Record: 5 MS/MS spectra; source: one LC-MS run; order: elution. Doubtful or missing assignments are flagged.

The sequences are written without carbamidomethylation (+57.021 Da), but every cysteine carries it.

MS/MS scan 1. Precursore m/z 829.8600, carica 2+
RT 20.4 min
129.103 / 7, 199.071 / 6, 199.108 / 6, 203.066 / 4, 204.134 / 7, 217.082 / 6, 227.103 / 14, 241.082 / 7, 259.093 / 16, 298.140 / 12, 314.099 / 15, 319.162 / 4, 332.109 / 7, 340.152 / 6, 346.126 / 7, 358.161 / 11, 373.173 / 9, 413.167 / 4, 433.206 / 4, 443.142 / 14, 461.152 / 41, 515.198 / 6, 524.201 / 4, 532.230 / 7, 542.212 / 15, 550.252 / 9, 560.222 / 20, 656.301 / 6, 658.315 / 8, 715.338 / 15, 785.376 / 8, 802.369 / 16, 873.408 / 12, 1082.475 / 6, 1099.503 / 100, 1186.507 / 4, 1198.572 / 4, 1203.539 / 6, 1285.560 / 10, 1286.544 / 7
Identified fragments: 1099.503 is y11; 461.152 is b4; 560.222 is b5; 259.093 is int(EE); 802.369 is y8; 314.099 is b3-H2O; 542.212 is b5-H2O; 715.338 is y7; 443.142 is b4-H2O; 227.103 is int(PE); 873.408 is y9; 298.140 is int(PEA); 358.161 is int(EEV); 550.252 is y11²⁺; 658.315 is y6; 346.126 is int(SEE); 204.134 is y2; 241.082 is int(EE-H2O); 332.109 is b3; 532.230 is a5; 129.103 is y1-H2O; 1082.475 is y11-NH3; 199.071 is int(SE-H2O); 199.108 is int(PE-CO); 217.082 is int(SE); 340.152 is int(EEV-H2O); 203.066 is b2; 319.162 is y3; 433.206 is y4; 1198.572 is y12
Peptide candidates:
1. DSEEVPEASGPQNDGK	99%
Chemical formula: C66H103N19O31; Calculated mass: 1657.7067 Da; Organism: Homo sapiens

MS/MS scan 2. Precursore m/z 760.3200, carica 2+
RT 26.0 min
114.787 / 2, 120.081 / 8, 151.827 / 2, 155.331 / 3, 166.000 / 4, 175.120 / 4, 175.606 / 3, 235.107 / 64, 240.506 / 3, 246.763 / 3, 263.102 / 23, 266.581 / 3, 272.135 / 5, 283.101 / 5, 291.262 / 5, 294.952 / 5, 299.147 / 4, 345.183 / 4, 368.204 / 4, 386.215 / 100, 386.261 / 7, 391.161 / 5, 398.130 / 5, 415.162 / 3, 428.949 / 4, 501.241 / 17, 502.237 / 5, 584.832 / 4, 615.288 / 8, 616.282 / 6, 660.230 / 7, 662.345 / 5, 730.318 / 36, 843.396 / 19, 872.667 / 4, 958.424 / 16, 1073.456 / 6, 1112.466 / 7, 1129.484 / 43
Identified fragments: 386.215 is y3; 235.107 is a2; 1129.484 is y10; 730.318 is y6; 263.102 is b2; 843.396 is y7; 501.241 is y4; 958.424 is y8; 615.288 is y5; 120.081 is imm. F; 660.230 is b6-NH3; 1112.466 is y10-NH3; 391.161 is b3; 272.135 is y2-NH3; 368.204 is y3-H2O; 175.120 is y1
Peptide candidates:
1. DFQGNDLDNDPNR	90%
Chemical formula: C61H90N20O26; Calculated mass: 1518.6335 Da; Organism: Homo sapiens

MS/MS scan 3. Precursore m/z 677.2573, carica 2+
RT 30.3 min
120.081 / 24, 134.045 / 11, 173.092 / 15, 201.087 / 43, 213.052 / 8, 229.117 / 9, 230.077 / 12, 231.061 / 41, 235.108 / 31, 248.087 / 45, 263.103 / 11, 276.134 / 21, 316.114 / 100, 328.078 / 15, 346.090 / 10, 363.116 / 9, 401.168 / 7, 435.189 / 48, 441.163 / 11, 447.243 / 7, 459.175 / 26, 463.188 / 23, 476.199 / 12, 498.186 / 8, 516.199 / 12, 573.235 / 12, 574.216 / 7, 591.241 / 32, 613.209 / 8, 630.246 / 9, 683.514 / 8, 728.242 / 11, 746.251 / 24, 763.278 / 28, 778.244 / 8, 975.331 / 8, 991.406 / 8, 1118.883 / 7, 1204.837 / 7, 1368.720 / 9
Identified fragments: 316.114 is b3; 435.189 is a4; 248.087 is y2; 201.087 is b2; 231.061 is y2-NH3; 591.241 is b5; 235.108 is int(DF-CO); 459.175 is y4-NH3; 120.081 is imm. F; 463.188 is b4; 276.134 is int(FQ); 173.092 is a2; 573.235 is b5-H2O; 476.199 is y4; 230.077 is y2-H2O; 134.045 is y1; 263.103 is int(DF); 346.090 is y3-NH3; 630.246 is b6-H2O; 363.116 is y3; 229.117 is int(DL); 991.406 is b9; 401.168 is int(GN[Deamidated]DL); 574.216 is b5-NH3
Peptide candidates:
1. AEDFQGN[Deamidated]DLDND	98%
Chemical formula: C54H76N14O27; Calculated mass: 1352.5004 Da; Organism: Homo sapiens

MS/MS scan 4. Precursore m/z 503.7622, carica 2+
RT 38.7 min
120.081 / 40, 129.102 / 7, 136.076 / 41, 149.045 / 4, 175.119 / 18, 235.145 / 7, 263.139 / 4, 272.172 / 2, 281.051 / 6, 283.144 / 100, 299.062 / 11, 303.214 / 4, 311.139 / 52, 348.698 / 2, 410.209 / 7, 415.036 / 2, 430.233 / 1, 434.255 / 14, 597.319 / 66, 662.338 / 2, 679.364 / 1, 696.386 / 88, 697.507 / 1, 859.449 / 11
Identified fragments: 283.144 is a2; 696.386 is y5; 597.319 is y4; 311.139 is b2; 136.076 is imm. Y; 120.081 is imm. F; 175.119 is y1; 434.255 is y3; 859.449 is y6; 235.145 is int(YV-CO); 410.209 is b3; 303.214 is y2; 263.139 is int(YV); 348.698 is y5²⁺; 430.233 is y6²⁺; 679.364 is y5-NH3
Peptide candidates:
1. FYVYMKR	99%
Chemical formula: C49H71N11O10S; Calculated mass: 1005.5106 Da; Organism: Homo sapiens

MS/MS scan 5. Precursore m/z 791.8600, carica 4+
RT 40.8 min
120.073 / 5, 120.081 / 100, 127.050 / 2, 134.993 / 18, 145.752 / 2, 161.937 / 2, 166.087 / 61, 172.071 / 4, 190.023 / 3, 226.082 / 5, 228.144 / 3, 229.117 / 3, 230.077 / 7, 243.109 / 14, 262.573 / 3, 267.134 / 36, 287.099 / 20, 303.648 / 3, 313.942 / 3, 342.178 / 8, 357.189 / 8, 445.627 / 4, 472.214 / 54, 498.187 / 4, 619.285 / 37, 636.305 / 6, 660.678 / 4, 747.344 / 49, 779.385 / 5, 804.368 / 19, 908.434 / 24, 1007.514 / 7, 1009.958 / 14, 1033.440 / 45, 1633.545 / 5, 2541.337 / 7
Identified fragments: 120.081 is imm. F; 166.087 is y1; 472.214 is b4; 747.344 is b6; 1033.440 is b9; 619.285 is b5; 267.134 is y2; 908.434 is y7; 287.099 is int(GND); 804.368 is b7; 1009.958 is y17²⁺; 357.189 is b3; 1007.514 is y8; 230.077 is int(ND); 779.385 is y6; 172.071 is int(GN); 228.144 is b2; 229.117 is int(DL)
Peptide candidates:
1. RAEDFQGNDLDNDPNRGN[Deamidated]QVERPQMTF	25%
2. RAEDFQGNDLDN[Deamidated]DPNRGNQVERPQMTF	25%
3. RAEDFQGNDLDNDPN[Deamidated]RGNQVERPQMTF	20%
4. RAEDFQGNDLDNDPNRGNQ[Deamidated]VERPQMTF	15%
Organism: Homo sapiens

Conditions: The sample originates from Homo sapiens. How were the ions fragmented? By HCD.